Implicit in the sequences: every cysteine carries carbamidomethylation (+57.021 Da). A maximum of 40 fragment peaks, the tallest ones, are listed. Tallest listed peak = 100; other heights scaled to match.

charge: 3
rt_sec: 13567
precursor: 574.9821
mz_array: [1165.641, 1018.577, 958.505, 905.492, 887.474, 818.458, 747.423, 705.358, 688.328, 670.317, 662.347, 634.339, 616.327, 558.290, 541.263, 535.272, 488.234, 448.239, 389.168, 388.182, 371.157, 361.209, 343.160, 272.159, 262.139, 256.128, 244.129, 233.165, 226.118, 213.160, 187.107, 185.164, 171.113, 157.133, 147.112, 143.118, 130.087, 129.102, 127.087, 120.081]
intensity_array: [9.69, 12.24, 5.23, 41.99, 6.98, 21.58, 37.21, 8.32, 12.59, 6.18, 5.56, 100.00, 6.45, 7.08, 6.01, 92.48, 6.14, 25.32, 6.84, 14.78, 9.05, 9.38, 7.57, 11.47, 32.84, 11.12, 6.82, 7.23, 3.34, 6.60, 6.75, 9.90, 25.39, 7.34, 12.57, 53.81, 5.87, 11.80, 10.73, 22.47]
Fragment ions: 120.081 is imm. F, 129.102 is y1-H2O+, 130.087 is y1-NH3+, 147.112 is y1+, 185.164 is int IV-CO, 187.107 is int VS, 213.160 is int IV, 244.129 is y2-H2O+, 262.139 is y2+, 272.159 is int LSA, 361.209 is y3+, 389.168 is int SSVD, 448.239 is y4+, 535.272 is y5+, 541.263 is b5-NH3+, 558.290 is b5+, 616.327 is y6-H2O+, 634.339 is y6+, 688.328 is b6-NH3+, 705.358 is b6+, 747.423 is y7+, 818.458 is y8+, 905.492 is y9+, 958.505 is b9-H2O+, 1018.577 is y10+, 1165.641 is y11+
First choice: [Carbamyl]-AVTDKFLSAIVSSVDK, 85%; or AVTDK[Carbamyl]FLSAIVSSVDK, 15%
Mods: carbamylation on the N-terminus
Molecular formula: C76H127N19O26
Precursor error: +2.6 ppm
Explained intensity: 75%
From protein: Ras GTPase-activating-like protein IQGAP1 (IQGAP1, P46940)
Protein positions: 1140-1155
Taxon: Homo sapiens
Order taken from the database: A1-K5

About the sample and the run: Organism of origin: Homo sapiens. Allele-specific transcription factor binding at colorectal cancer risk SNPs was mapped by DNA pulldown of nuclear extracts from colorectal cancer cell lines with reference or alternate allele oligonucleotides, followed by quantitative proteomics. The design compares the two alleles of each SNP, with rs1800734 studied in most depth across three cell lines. Recorded for this sample: strain: LoVo. Protease for the digest: trypsin. Fragmentation mode: HCD.